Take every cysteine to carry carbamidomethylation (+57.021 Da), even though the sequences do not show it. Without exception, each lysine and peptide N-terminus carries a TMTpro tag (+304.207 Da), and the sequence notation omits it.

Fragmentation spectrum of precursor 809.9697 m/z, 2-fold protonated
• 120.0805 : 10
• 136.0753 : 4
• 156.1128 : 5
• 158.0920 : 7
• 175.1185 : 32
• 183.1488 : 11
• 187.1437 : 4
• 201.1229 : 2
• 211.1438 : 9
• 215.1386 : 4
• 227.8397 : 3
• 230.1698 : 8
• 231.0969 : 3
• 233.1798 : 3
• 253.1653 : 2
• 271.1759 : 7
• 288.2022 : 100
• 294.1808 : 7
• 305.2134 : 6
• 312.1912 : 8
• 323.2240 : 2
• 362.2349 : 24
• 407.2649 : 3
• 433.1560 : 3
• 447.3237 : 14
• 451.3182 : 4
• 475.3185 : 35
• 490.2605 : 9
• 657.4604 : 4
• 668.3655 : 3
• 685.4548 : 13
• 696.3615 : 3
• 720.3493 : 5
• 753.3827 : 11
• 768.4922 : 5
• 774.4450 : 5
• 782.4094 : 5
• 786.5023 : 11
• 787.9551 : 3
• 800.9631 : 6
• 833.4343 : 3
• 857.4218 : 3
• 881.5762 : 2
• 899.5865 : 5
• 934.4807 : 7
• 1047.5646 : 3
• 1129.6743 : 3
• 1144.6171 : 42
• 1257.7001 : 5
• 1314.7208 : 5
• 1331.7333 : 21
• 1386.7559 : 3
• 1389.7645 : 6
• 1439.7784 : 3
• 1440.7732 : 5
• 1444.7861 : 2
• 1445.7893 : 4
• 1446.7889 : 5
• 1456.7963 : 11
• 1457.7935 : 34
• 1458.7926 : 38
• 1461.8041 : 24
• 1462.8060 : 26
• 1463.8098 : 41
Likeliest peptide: GLPITITESDIR [99%]
Formula: C65[13C]7H124N16[15N]2O23 | Precursor mass error: -0.9 ppm | Intensity explained: 59% | Bond coverage: 9 of 11 | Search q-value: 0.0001 | Protein: RNA-binding protein 5 (RBM5, P52756) | Position in protein: 104-115 | Taxon: Homo sapiens | Residues the ladder does not order: T7-E8, S9-D10
Peak annotations:
158.0920 → y1-NH3
175.1185 → y1
183.1488 → int. LP-CO
187.1437 → int. IT-CO
211.1438 → int. LP
215.1386 → int. IT
231.0969 → int. TE
271.1759 → y2-NH3
288.2022 → y2
294.1808 → int. PIT-H2O
305.2134 → whole tag
312.1912 → int. PIT
362.2349 → b1
433.1560 → int. TESD
447.3237 → a2
475.3185 → b2
490.2605 → y4
657.4604 → a4
685.4548 → b4
720.3493 → y6
768.4922 → b5-H2O
786.5023 → b5
800.9631 → precursor-H2O 2+
833.4343 → y7
881.5762 → b6-H2O
899.5865 → b6
934.4807 → y8
1047.5646 → y9
1129.6743 → b8
1144.6171 → y10
1257.7001 → y11
1331.7333 → b10

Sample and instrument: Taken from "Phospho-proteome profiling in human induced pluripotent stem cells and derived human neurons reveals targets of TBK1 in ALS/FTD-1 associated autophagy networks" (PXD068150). The sample originates from Homo sapiens. Protein cleavage by trypsin. Which fragmentation method? HCD.